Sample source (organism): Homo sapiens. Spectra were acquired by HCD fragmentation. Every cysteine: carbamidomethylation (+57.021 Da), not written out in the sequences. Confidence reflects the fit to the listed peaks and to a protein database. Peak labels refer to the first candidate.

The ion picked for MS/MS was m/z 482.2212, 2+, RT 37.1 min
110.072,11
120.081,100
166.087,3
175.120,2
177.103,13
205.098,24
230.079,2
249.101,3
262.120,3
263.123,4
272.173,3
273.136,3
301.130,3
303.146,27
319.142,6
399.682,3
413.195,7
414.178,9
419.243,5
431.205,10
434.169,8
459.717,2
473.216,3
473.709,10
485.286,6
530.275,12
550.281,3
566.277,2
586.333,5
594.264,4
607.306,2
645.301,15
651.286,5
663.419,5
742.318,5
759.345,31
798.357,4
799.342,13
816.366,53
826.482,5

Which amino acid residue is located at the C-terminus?
Phenylalanine (F).

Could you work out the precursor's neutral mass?
Computed: 962.428 Da. Method: (m/z − 1.00728) × 2.

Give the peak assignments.
- y1, 166.09
- y2, 303.15
- y3, 431.21
- y4, 530.28
- y5, 645.30
- y6, 759.35
- y7, 816.37
- b2, 205.10
- b3, 319.14
- b4, 434.17
- b7, 798.36
- b7^2, 399.68
- y3-H2O, 413.20
- y3-NH3, 414.18
- y6-NH3, 742.32
- y7-NH3, 799.34
- b3-H2O, 301.13
- a2, 177.10
- parent-H2O^2, 473.22
- parent-NH3^2, 473.71
- int(ND), 230.08
- imm(H), 110.07
- imm(F), 120.08

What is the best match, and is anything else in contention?
FGNDVQHF (very high)

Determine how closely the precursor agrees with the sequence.
The theoretical m/z is 482.2196, which gives an error of +3.3 ppm.

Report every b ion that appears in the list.
b2, b3, b4 and b7.

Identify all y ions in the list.
y1, y2, y3, y4, y5, y6 and y7.